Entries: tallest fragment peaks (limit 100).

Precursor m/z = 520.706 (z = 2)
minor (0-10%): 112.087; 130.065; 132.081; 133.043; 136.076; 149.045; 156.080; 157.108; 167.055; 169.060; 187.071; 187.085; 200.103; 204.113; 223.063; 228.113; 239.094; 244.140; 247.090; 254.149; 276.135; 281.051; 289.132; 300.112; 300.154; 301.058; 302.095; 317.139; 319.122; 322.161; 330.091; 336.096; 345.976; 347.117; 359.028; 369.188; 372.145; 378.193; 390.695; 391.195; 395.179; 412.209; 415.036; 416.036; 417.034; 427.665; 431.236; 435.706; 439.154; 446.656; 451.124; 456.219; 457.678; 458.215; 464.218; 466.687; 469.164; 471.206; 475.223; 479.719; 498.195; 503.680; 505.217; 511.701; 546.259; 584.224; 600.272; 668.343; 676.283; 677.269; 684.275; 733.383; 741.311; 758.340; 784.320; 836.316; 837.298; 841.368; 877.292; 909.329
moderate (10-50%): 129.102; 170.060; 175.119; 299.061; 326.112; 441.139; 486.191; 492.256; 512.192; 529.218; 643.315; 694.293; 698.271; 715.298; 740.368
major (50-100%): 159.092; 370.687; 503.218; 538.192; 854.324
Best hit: WC[Carbamidomethyl]RPDC[Trioxidation]R - 90%
Chemical formula: C40H61N15O14S2 | Theoretical neutral mass: 1039.3964 Da | Explained intensity: 61% | Cleavages seen: 6 of 6 | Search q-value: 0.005 | Precursor neutral mass: 1039.397 Da
Fragment matches: imm. R-NH3 (112.087), imm. C(cam) (133.043), y1-H2O (157.108), imm. W (159.092), y1 (175.119), internal C[Carbamidomethyl]R (317.139), a2 (319.122), y2 (326.112), b2 (347.117), internal RPD (369.188), y6(2+) (427.665), y3 (441.139), a3 (475.223), b3-NH3 (486.191), b3 (503.218), precursor-H2O(2+) (511.701), precursor-NH3(2+) (512.192), internal C[Carbamidomethyl]RPD (529.218), y4 (538.192), b4 (600.272), y5-H2O (676.283), y5-NH3 (677.269), y5 (694.293), b5-NH3 (698.271), b5 (715.298), y6-H2O (836.316), y6-NH3 (837.298), y6 (854.324)

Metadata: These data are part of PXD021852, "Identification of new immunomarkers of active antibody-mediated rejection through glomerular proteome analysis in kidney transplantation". Biological source: Homo sapiens. Proteolytic enzyme: trypsin. Instrument | Orbitrap Fusion Lumos.